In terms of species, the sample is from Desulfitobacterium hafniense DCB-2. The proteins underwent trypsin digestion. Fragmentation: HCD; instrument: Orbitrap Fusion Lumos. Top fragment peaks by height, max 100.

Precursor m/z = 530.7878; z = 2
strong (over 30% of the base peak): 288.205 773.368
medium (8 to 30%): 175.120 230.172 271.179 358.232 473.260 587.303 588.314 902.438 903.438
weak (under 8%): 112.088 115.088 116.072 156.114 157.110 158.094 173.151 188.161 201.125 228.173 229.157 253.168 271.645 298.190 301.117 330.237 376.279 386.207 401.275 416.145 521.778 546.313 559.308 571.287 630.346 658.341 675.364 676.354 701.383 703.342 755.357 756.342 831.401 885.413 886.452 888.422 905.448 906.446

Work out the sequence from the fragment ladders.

The precursor is at m/z 530.7878, its charge is 2+, and its neutral mass is 1059.561 Da.

Starting from water plus a proton (19.018), the y series reads from the C-terminus:
y1 175.120: +156.102 = R
y2 288.205: +113.085 = L/I
y ion 588.314: +300.109 = possibly H + Y, or N + W
y ion 703.342: +115.028 = D
Delta (MH+ - last y): 357.23 = Q with the terminal +229.16

b series, read from the N-terminus, beginning at a proton (1.007):
b1 358.232: +357.225 = Q with the terminal +229.16
b2 473.260: +115.028 = D
b3 587.303: +114.043 = N
b4 658.341: +71.038 = A
b5 773.368: +115.027 = D
b6 886.452: +113.084 = L/I
Last b -> MH+ - H2O (whole peptide): 156.11 = R

matched_peptide = [TMT6plex]-QDNADLR; calculated_mass = 1059.551 Da. These steps cannot tell L from I.

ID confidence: 99%
Ions assigned: 112.088 [immonium R-NH3], 157.110 [y1-H2O], 158.094 [y1-NH3], 175.120 [y1], 230.172 [whole tag], 271.179 [y2-NH3], 288.205 [y2], 301.117 [DNA internal], 330.237 [a1], 358.232 [b1], 386.207 [y3-NH3], 416.145 [DNAD internal], 473.260 [b2], 521.778 [prec-H2O^2], 559.308 [a3], 571.287 [y5-NH3], 587.303 [b3], 588.314 [y5], 630.346 [a4], 658.341 [b4], 703.342 [y6], 755.357 [b5-H2O], 756.342 [b5-NH3], 773.368 [b5], 886.452 [b6]